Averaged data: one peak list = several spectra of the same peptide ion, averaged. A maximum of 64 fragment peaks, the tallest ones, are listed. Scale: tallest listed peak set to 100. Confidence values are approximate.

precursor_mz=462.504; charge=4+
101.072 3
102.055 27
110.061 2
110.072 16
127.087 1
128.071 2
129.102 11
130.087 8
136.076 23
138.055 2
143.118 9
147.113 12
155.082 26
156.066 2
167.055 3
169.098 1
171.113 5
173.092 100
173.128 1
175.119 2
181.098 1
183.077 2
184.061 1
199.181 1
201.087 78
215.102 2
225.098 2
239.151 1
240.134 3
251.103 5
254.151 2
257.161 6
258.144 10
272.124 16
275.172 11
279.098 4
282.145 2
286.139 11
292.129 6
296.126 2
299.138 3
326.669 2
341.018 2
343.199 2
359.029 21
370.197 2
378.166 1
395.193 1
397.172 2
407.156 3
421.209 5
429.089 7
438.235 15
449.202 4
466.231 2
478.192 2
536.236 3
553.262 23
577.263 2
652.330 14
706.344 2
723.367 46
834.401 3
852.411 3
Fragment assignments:
mz,ion
175.119,y1
199.181,a2
101.072,Imm-Q
110.072,Imm-H
136.076,Imm-Y
Candidate sequences:
  IISHVHQHHHYLLGR - 60%

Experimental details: The origin of the sample is Escherichia coli. Dissociation method: HCD.